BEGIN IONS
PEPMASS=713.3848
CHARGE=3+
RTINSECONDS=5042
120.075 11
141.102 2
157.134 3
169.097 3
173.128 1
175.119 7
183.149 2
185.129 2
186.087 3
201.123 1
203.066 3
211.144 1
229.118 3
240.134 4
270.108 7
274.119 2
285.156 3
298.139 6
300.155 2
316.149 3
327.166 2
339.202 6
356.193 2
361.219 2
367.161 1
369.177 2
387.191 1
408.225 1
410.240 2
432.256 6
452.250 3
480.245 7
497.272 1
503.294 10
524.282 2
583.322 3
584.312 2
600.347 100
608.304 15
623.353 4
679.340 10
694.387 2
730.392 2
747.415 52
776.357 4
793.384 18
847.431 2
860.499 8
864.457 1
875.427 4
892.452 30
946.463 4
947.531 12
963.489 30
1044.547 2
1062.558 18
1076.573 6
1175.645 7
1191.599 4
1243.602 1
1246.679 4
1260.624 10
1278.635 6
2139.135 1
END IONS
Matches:
#1 PGDPLQANVAIDSLFPAASVR: 99%
Calculated monoisotopic mass: 2137.1168 Da
Error: +7.4 ppm
Explained intensity: 95%
Observed mass: 2137.133 Da
Specificity: one end was not made by the enzyme
Fragment assignments: 175.119 is y1; 361.219 is y3; 432.256 is y4; 503.294 is y5; 600.347 is y6; 747.415 is y7; 860.499 is y8; 947.531 is y9; 1062.558 is y10; 1175.645 is y11; 1246.679 is y12; 730.392 is y14++; 270.108 is b3; 367.161 is b4; 480.245 is b5; 608.304 is b6; 679.340 is b7; 793.384 is b8; 892.452 is b9; 963.489 is b10; 1076.573 is b11; 1191.599 is b12; 1278.635 is b13; 583.322 is y6-NH3; 1044.547 is y10-H2O; 776.357 is b8-NH3; 875.427 is b9-NH3; 946.463 is b10-NH3; 1260.624 is b13-H2O; 452.250 is a5; 864.457 is a9; 141.102 is int(PA-CO); 157.134 is int(AI-CO); 169.097 is int(PA); 173.128 is int(SL-CO); 183.149 is int(PL-CO); 185.129 is int(AI); 186.087 is int(AN); 201.123 is int(SL); 203.066 is int(DS); 211.144 is int(PL); 229.118 is int(ID); 240.134 is int(PAA); 285.156 is int(ANV); 298.139 is int(IDS-H2O); 300.155 is int(AID); 316.149 is int(IDS); 327.166 is int(PAAS); 339.202 is int(PLQ); 356.193 is int(ANVA); 387.191 is int(AIDS); 410.240 is int(PLQA); 524.282 is int(PLQAN); 623.353 is int(PLQANV)

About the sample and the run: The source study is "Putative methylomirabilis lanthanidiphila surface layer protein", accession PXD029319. Species of origin: Candidatus Methylomirabilis lanthanidiphila. The study asks what gives Methylomirabilis lanthanidiphila its polygonal cell shape and identifies its surface layer (S-layer) protein. S-layer patches were enriched from an anaerobic methane-oxidizing bioreactor enrichment culture by SDS boiling and ultracentrifugation, then digested in solution and analysed by shotgun proteomics, including a check for glycosylation. Experimental condition: material: enriched S-layer patches from bioreactor enrichment culture; medium: nitrite mineral medium with methane; extract: S-layer enrichment (SDS boiling, ultracentrifugation). The peptides come from proteins digested with trypsin. The measurements were made on Q Exactive.